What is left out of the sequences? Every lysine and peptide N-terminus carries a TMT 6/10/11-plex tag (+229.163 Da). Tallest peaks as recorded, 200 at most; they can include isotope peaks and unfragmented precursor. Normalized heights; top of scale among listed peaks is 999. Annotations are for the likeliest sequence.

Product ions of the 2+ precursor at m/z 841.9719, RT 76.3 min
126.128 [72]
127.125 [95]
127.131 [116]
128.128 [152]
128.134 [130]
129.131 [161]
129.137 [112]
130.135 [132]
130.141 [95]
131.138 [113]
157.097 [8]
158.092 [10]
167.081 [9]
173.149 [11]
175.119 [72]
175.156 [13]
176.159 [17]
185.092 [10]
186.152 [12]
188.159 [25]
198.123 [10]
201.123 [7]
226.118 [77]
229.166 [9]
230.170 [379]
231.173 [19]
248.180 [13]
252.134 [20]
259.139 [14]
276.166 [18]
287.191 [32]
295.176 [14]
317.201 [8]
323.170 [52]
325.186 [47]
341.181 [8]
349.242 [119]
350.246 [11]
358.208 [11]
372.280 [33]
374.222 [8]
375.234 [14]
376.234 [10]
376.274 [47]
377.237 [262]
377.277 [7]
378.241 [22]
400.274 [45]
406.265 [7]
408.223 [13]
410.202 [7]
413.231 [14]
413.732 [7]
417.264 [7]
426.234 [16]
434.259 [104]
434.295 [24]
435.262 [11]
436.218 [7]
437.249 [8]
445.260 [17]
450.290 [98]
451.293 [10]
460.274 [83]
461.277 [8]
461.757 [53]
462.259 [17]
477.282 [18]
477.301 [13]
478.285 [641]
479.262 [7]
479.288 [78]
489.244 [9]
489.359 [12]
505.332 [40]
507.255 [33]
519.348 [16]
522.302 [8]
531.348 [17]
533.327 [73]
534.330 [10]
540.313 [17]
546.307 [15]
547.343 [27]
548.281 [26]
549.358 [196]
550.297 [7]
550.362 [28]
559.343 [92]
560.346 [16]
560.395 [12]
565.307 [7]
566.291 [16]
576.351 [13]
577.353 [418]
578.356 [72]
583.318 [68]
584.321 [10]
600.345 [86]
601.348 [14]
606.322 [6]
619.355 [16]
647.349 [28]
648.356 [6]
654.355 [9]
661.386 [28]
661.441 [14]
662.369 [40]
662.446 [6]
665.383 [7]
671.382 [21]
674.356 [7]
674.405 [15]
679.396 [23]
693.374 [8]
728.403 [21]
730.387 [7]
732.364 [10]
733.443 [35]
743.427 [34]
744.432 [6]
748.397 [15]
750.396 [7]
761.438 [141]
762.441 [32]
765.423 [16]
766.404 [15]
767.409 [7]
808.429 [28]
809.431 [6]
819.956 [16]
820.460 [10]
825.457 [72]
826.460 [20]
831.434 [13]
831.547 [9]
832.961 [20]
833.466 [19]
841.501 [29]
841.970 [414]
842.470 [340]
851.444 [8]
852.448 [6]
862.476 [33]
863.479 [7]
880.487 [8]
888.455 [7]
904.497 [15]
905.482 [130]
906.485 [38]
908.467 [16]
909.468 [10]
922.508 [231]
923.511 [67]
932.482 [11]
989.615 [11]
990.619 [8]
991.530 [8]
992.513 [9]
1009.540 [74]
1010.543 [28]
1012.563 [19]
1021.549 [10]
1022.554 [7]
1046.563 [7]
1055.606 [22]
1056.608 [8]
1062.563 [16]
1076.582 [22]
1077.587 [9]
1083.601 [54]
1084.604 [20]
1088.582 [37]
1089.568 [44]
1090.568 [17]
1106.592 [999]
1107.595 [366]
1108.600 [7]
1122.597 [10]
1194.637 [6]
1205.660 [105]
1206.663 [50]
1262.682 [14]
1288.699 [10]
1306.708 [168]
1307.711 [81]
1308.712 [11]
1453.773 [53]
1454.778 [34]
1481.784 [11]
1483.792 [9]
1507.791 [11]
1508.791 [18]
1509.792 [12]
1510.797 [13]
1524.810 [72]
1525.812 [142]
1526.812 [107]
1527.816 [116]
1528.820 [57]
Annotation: y1 (175.119), y2 (276.166), y3 (375.234), y5 (600.345), y6 (671.382), y7 (728.403), y8 (825.457), y8^2+ (413.231), y9 (922.508), y9^2+ (461.757), y10 (1009.540), y11 (1106.592), y12 (1205.660), y13 (1306.708), b1 (377.237), b2 (478.285), b3 (577.353), b4 (674.405), b5 (761.438), b8 (1012.563), b9 (1083.601), y1-NH3 (158.092), y2-NH3 (259.139), y3-NH3 (358.208), y5-NH3 (583.318), y6-NH3 (654.355), y8-NH3 (808.429), y9-H2O (904.497), y9-NH3 (905.482), y10-H2O (991.530), y10-NH3 (992.513), y11-H2O (1088.582), y11-NH3 (1089.568), y13-H2O (1288.699), b2-H2O (460.274), b3-H2O (559.343), b5-H2O (743.427), a1 (349.242), a2 (450.290), a3 (549.358), a5 (733.443), a9 (1055.606), precursor-H2O^2+ (832.961), precursor^2+ (841.970), int. PS-CO (157.097), int. PS-H2O (167.081), int. PS (185.092), int. PQ-CO (198.123), int. TV (201.123), int. PQ (226.118), int. PPG (252.134), int. PPGA (323.170), int. PQV (325.186), int. PQVT (426.234), int. PSPPG (436.218), int. PSPPGA (507.255), int. PPGAPQ (548.281), int. PGAPQV (550.297), tag ion (230.170), tag reporter (126.128), tag reporter (127.125), tag reporter (127.131), tag reporter (128.128), tag reporter (128.134), tag reporter (129.131), tag reporter (129.137), tag reporter (130.135), tag reporter (130.141), tag reporter (131.138), tag ion 13C (231.173), a1 13C (350.246), b1 13C (378.241), y8^2+ 13C (413.732), a2 13C (451.293), b2-H2O 13C (461.277), y9^2+ 13C (462.259), b2 13C (479.288), a3 13C (550.362), b3-H2O 13C (560.346), b3 13C (578.356), y5-NH3 13C (584.321), y5 13C (601.348), b5-H2O 13C (744.432), b5 13C (762.441), y8-NH3 13C (809.431), y8 13C (826.460), precursor-H2O^2+ 13C (833.466), precursor^2+ 13C (842.470), y9-NH3 13C (906.485), y9 13C (923.511), y10 13C (1010.543), a9 13C (1056.608), b9 13C (1084.604), y11-NH3 13C (1090.568), y11 13C (1107.595), y11 13C2 (1108.600), y12 13C (1206.663), y13 13C (1307.711), y13 13C2 (1308.712)
Candidate: FTVPSPPGAPQVTR
ID confidence: 99%
Modifications: only the fixed ones
Chemical formula: C74[13C]4H124N19[15N]O21
Precursor error: -3.7 ppm
Cleavages seen: 12 of 13
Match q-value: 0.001
From protein: Bent, isoform F (bt, D1YSG0)

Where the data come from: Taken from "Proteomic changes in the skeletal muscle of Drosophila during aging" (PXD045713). Organism: Drosophila melanogaster. Experimental condition: run type: fraction series; strain: w1118; material: thorax (skeletal muscle), male; mixed conditions: age 1 week and 8 weeks; fraction: 3. Protein digestion was performed with trypsin. Fragmentation by HCD; spectra measured on Orbitrap Fusion.